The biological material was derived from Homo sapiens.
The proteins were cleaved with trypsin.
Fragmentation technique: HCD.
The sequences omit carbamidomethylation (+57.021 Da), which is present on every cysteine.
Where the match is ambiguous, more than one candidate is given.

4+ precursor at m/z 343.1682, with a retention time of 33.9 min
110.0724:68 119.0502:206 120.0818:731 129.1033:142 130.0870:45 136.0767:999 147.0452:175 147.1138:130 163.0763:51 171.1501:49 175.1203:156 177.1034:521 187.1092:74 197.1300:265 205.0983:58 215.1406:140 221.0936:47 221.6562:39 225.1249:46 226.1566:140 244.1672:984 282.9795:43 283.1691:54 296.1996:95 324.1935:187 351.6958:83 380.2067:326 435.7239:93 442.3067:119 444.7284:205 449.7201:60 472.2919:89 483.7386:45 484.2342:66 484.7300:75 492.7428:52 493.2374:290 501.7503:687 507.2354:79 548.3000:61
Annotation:
y_1: 175.1203
y_4^2: 283.1691
y_5^2: 351.6958
y_6^2: 380.2067
y_7^2: 444.7284
y_8^2: 501.7503
b_2: 221.0936
y_4-NH3: 548.3000
y_7-H2O^2: 435.7239
y_8-H2O^2: 492.7428
y_8-NH3^2: 493.2374
internal-GF-CO: 177.1034
internal-GF: 205.0983
immonium H: 110.0724
immonium F: 120.0818
immonium Y: 136.0767
Candidates, best first: {"YGFNEGHSFRR": "99%"}
Modifications: none; Chemical formula: C61H84N20O17; Calculated monoisotopic mass: 1368.6323 Da; Explained intensity: 57%; Bonds covered: 7 of 10; Measured neutral mass: 1368.644 Da